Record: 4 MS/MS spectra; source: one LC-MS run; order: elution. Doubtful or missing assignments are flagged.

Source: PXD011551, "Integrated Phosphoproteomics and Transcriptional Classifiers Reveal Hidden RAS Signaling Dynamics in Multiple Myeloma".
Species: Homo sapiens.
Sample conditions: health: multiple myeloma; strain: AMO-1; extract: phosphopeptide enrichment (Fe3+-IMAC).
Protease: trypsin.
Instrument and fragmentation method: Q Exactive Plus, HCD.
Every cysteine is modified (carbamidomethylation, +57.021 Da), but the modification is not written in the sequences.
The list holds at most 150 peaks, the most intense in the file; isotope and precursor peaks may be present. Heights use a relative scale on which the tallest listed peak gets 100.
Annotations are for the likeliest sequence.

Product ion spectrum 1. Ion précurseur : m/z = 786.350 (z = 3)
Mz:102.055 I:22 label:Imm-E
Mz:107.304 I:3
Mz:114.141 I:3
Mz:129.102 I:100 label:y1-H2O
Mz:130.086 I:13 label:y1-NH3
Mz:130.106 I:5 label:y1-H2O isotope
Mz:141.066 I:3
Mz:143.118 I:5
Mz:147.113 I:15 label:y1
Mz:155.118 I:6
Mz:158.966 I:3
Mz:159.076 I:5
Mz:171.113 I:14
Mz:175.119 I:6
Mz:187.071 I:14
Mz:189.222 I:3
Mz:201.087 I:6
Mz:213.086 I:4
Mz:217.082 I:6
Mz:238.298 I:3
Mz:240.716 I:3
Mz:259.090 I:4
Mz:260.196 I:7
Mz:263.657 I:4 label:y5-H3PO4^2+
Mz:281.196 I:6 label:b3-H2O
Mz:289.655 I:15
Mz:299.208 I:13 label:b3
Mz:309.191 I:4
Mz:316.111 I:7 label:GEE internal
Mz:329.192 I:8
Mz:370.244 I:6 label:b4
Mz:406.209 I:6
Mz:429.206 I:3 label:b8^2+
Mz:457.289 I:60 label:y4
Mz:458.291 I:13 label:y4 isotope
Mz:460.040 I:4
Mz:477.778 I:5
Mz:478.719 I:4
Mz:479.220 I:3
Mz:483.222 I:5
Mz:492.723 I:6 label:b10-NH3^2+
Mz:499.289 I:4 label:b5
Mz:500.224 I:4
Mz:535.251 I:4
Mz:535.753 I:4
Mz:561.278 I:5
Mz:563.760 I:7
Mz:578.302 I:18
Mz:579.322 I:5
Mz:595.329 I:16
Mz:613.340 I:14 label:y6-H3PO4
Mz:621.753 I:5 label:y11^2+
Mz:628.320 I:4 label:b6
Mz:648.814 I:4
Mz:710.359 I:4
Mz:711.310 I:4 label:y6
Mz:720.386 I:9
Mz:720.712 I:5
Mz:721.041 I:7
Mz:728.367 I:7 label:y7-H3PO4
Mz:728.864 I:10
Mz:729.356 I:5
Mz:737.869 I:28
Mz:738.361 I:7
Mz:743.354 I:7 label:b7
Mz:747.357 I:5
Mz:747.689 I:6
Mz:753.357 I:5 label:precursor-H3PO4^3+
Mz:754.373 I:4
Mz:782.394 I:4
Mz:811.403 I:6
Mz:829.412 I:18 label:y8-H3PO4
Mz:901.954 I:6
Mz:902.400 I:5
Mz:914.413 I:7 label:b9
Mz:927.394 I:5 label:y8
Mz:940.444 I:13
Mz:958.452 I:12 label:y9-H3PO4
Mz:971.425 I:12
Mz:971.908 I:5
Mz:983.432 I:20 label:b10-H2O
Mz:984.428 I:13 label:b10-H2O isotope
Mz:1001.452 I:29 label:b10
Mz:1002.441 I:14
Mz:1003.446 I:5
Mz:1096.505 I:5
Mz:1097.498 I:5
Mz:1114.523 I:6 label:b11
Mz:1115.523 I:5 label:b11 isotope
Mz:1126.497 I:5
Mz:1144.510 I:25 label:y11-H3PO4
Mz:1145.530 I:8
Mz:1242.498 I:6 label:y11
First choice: KAVAEEDNGSIGEETDSS[Phospho]PGRK via the M+1 peak 95%
Matched intensity: 54%

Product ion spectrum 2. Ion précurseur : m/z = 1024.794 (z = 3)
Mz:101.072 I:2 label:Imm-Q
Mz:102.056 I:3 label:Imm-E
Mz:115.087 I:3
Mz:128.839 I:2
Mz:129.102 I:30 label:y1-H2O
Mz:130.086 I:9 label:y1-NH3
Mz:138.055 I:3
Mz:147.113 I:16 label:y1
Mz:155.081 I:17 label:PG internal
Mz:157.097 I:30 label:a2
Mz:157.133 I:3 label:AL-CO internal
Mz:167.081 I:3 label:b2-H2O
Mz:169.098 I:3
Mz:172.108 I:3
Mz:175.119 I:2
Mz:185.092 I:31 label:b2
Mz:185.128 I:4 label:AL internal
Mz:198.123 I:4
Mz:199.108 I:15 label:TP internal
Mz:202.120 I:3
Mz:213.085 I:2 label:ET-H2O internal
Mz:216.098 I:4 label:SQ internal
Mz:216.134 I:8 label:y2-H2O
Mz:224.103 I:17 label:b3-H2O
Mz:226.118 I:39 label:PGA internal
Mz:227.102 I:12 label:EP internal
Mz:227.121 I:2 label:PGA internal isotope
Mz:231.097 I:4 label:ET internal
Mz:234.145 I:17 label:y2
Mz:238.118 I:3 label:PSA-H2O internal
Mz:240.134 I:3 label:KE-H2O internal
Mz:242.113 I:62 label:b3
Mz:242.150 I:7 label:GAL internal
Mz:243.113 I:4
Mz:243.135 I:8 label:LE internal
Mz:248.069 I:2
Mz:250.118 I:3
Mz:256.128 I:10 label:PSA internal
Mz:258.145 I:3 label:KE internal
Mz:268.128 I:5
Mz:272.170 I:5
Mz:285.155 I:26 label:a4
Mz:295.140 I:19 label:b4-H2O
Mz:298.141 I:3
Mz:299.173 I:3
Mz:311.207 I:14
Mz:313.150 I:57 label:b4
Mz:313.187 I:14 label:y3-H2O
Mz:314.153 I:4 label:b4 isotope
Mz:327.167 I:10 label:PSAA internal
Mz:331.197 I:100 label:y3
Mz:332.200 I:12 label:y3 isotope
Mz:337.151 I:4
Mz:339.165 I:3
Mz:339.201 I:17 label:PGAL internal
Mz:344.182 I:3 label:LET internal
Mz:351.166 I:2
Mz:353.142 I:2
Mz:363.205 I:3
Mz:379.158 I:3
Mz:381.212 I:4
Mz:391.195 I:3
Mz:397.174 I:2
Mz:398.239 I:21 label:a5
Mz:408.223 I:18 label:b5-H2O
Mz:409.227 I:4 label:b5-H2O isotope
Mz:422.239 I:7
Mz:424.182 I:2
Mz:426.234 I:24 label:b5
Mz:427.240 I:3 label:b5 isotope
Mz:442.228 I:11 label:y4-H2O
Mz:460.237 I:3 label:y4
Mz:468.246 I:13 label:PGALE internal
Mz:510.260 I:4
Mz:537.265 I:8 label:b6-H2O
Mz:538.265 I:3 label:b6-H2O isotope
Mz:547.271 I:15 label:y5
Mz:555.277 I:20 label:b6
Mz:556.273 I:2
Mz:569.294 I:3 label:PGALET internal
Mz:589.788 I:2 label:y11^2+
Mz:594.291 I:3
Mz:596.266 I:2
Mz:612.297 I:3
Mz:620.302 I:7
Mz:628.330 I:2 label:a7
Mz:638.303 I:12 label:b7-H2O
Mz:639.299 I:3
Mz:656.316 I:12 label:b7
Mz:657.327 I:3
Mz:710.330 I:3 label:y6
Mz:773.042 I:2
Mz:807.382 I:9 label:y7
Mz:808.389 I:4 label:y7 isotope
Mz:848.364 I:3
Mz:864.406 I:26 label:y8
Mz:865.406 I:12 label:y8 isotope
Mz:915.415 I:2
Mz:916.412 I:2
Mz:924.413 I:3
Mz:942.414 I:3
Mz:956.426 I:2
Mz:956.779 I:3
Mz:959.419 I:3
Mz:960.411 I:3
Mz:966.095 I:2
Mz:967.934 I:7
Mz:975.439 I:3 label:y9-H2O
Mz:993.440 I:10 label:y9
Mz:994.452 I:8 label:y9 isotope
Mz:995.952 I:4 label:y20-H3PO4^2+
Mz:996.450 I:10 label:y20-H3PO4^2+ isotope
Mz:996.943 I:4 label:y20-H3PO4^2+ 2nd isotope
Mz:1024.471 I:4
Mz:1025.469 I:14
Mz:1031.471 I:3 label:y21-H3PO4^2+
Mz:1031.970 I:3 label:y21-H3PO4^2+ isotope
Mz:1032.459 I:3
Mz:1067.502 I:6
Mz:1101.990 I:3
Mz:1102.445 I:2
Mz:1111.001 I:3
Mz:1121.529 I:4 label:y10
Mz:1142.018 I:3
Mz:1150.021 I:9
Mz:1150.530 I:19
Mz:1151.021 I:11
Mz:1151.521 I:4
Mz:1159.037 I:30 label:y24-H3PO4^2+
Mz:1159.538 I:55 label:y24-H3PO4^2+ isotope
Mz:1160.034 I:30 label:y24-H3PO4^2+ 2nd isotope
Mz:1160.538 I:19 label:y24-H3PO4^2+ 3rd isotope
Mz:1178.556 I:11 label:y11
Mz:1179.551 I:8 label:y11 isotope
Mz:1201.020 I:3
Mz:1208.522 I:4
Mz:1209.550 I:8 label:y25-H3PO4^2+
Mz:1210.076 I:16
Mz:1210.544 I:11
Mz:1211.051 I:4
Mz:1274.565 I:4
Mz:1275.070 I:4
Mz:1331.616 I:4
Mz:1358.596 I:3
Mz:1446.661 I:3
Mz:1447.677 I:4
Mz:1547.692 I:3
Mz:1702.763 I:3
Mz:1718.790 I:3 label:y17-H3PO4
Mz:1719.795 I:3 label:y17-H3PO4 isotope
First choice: SPGALETPSAAGSQGNTAS[Phospho]QGKEGPYSEPSK via the M+2 peak 65%; else SPGALETPSAAGSQGNT[Phospho]ASQGKEGPYSEPSK via the M+2 peak 20%; else SPGALETPSAAGS[Phospho]QGNTASQGKEGPYSEPSK via the M+2 peak 10%

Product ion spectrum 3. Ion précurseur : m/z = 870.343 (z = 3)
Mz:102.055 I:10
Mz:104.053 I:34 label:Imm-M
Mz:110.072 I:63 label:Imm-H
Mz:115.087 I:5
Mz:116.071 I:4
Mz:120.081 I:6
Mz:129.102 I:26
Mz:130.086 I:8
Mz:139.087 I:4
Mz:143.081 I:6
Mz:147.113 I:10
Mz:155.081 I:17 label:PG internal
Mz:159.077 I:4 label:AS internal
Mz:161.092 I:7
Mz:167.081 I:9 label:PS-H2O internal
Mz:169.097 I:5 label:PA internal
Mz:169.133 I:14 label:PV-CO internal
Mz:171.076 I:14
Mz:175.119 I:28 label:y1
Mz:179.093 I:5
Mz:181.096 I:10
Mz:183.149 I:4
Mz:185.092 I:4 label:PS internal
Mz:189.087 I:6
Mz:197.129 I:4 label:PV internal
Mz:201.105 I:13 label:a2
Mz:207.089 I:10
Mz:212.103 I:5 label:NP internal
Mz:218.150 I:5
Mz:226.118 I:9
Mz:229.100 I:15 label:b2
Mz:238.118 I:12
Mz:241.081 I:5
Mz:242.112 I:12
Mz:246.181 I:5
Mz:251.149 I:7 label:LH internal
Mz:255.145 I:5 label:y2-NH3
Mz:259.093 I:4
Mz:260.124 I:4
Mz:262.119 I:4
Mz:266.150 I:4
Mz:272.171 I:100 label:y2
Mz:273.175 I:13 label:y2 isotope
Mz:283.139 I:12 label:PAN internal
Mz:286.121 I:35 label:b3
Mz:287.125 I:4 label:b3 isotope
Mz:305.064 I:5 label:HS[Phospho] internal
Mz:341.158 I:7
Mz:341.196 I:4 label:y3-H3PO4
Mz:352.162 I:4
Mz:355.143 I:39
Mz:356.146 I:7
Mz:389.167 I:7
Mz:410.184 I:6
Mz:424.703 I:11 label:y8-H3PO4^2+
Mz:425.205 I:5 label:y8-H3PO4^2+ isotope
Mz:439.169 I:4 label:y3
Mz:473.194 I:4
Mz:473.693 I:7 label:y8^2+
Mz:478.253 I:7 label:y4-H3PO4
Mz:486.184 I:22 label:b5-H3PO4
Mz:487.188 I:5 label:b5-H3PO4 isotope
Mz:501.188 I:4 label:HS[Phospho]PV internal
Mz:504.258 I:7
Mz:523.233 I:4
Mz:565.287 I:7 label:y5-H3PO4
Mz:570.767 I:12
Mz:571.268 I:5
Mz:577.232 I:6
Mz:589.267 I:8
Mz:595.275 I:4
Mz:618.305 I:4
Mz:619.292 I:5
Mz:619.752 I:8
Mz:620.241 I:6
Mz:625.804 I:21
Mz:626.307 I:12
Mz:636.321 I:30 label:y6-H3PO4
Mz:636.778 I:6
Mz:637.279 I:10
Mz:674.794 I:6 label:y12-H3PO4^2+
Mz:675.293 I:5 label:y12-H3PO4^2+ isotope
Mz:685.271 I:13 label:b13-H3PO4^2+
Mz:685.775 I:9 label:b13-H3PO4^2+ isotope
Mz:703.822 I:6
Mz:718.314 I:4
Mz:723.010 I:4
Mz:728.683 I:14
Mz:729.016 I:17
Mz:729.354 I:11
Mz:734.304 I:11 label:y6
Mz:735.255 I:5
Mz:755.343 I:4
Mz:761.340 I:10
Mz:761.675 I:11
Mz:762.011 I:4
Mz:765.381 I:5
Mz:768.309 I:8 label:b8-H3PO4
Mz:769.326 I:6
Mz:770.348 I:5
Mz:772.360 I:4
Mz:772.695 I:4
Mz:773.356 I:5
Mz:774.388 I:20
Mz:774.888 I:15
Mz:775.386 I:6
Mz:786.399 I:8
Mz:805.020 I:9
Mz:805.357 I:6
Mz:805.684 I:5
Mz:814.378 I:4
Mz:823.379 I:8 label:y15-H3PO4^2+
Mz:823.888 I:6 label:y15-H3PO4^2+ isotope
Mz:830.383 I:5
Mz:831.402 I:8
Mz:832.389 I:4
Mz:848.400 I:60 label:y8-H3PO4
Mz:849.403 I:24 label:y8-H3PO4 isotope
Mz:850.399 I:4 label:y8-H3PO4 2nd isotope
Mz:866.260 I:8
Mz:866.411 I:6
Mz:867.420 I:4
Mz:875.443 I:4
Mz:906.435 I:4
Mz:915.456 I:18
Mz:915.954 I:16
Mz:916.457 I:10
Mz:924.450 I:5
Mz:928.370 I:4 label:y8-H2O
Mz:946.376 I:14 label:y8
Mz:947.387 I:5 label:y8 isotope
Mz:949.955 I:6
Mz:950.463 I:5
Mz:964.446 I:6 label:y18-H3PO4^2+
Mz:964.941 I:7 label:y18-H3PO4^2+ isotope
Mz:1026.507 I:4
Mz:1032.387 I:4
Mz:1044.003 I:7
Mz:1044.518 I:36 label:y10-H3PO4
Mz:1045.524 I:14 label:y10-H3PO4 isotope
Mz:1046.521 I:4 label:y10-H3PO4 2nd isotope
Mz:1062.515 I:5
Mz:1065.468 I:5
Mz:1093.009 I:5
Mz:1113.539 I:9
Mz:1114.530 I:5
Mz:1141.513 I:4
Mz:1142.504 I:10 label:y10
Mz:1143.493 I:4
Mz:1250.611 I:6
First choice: MPGMS[Phospho]PANPSLHS[Phospho]PVPDASHS[Phospho]PR 95%
Matched intensity: 50%

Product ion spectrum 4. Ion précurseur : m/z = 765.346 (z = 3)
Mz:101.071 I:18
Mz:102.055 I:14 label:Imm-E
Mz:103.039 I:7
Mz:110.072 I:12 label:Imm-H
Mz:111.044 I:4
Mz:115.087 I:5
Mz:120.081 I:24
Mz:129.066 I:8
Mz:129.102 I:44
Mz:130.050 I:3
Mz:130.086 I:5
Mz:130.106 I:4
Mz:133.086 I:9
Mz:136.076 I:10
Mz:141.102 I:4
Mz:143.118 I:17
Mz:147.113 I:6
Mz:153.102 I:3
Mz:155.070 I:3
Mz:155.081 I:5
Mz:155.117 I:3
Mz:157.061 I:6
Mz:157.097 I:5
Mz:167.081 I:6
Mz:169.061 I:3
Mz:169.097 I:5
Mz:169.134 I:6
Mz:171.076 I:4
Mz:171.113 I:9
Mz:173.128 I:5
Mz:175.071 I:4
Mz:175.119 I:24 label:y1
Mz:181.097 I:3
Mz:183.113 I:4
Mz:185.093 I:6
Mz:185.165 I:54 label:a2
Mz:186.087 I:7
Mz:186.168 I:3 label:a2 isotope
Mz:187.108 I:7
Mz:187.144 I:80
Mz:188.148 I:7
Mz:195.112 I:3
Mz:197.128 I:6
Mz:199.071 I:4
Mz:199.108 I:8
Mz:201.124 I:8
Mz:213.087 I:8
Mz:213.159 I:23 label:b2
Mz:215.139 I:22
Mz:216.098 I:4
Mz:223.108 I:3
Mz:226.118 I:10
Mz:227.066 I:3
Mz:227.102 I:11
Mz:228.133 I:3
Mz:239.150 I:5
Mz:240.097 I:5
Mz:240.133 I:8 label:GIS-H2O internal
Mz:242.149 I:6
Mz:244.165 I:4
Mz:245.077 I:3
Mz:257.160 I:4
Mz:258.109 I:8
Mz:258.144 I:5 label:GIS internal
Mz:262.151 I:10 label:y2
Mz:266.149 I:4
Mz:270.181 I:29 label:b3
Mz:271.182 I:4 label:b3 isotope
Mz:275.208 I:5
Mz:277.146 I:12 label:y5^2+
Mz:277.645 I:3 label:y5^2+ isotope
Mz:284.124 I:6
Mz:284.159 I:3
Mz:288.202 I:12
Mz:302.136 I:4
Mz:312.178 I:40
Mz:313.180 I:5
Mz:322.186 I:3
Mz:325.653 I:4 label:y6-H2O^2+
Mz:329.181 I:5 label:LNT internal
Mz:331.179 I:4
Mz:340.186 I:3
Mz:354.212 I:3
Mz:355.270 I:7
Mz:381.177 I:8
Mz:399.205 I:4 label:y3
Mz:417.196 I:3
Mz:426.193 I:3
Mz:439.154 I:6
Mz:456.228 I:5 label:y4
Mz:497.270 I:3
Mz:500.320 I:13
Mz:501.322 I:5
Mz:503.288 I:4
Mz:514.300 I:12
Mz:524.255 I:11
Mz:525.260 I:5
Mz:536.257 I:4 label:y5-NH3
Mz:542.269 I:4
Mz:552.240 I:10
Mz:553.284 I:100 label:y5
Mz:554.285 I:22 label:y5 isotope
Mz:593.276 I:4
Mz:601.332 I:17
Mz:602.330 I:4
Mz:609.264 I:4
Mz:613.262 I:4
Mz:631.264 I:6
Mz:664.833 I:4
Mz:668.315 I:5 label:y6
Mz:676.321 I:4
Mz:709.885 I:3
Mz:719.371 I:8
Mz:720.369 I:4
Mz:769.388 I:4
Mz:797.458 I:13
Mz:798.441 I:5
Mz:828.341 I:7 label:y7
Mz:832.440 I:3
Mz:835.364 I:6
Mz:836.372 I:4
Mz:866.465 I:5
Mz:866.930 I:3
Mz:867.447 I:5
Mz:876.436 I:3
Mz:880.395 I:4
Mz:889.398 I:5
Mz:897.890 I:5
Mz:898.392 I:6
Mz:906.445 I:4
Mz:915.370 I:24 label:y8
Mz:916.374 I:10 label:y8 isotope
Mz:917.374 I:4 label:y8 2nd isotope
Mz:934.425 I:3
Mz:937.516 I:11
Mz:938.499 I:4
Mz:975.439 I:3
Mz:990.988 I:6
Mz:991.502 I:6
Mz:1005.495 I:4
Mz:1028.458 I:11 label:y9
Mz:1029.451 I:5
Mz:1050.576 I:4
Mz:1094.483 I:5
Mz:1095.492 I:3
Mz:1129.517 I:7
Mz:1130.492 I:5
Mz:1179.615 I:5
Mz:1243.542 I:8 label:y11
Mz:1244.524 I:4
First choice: IVGISS[Phospho]EGNLNTLSCDPGHSR via the M+1 peak 35%; else IVGIS[Phospho]SEGNLNTLSCDPGHSR via the M+1 peak 30%; else IVGIS[Phospho]SEGN[Deamidated]LNTLSCDPGHSR 20%; else IVGIS[Phospho]SEGNLN[Deamidated]TLSCDPGHSR 10%